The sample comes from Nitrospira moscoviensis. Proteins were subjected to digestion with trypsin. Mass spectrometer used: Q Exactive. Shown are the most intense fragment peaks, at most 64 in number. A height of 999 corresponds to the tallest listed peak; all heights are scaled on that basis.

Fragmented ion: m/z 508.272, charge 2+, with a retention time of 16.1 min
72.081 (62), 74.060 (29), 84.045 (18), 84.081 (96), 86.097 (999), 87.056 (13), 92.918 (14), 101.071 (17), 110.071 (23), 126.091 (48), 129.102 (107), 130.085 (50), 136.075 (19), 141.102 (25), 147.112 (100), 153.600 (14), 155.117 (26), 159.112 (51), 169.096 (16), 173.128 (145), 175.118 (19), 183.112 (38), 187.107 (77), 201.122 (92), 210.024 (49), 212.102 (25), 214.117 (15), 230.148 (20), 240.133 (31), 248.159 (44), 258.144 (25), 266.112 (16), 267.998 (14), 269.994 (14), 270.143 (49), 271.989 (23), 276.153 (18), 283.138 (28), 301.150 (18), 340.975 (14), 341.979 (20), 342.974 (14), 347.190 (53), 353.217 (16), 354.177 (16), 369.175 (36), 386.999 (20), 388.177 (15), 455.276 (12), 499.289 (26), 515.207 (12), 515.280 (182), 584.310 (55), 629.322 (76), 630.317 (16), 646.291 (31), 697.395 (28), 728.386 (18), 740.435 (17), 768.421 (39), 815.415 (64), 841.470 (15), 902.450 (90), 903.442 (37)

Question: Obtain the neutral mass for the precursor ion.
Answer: A neutral mass of 1014.529 Da follows from (m/z − 1.00728) × 2.

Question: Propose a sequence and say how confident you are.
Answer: ISSVNPAAEK, probability 0.99

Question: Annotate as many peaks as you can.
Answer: 147.112 (y1), 276.153 (y2), 347.190 (y3), 515.280 (y5), 258.144 (y5^2), 629.322 (y6), 728.386 (y7), 815.415 (y8), 902.450 (y9), 201.122 (b2), 129.102 (y1-H2O), 130.085 (y1-NH3), 183.112 (b2-H2O), 270.143 (b3-H2O), 173.128 (a2), 141.102 (PA-CO internal), 159.112 (SV-CO internal), 169.096 (PA internal), 187.107 (SV internal), 212.102 (NP internal), 214.117 (VN internal), 240.133 (PAA internal), 283.138 (NPA internal), 301.150 (SVN internal), 354.177 (NPAA internal), 369.175 (PAAE internal), 388.177 (SSVN internal), 72.081 (imm. V), 84.045 (imm. E-H2O), 84.081 (imm. K-NH3), 86.097 (imm. L/I), 87.056 (imm. N)

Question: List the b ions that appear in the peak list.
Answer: b2.

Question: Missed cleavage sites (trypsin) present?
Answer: None were missed.

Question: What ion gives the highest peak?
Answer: The annotation at m/z 86.097 is imm. L/I, which stands for the immonium ion of leucine or isoleucine.

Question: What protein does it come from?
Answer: DNA-binding protein Fis / transcriptional regulator, Fis family (NITMOv2_0458, A0A0K2G7P6), residues 204 to 213.